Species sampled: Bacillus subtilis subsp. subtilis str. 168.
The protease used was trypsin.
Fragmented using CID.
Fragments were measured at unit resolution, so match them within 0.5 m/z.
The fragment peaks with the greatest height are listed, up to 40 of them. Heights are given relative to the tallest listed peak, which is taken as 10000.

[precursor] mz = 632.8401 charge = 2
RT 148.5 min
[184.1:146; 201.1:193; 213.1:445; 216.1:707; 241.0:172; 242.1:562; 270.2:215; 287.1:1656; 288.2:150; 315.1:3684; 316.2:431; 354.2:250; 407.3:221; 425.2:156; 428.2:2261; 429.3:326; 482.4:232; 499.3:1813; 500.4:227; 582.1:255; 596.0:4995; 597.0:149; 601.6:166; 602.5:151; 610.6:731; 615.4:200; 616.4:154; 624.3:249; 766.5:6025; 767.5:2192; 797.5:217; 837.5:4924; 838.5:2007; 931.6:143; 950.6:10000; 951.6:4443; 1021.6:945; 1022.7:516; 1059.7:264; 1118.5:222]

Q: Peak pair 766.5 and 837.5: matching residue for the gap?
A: The interval measures 71.0 and matches alanine (A), residue mass 71.0.

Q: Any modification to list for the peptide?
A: Yes (carbamidomethylation on the N-terminus).

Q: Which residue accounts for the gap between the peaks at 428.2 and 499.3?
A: The gap equals 71.1 and corresponds to alanine (A), which has a residue mass of 71.0.

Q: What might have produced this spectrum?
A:
1. [Carbamidomethyl]-WALAPFDFLK (prob. 85%)

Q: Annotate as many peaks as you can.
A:
y3	407.3
y6	766.5
y7	837.5
y8	950.6
y9	1021.6
b2	315.1
b3	428.2
b4	499.3
b9	1118.5
a1	216.1
a2	287.1
b3+i	429.3
b4+i	500.4
y6+i	767.5
y7+i	838.5
y8+i	951.6
y9+i	1022.7

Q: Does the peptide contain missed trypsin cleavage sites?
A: None.

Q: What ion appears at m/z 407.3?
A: The annotation at m/z 407.3 is y3, which stands for the last 3 residues (FLK), charge 1+.

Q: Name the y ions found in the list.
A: y3, y6, y7, y8 and y9.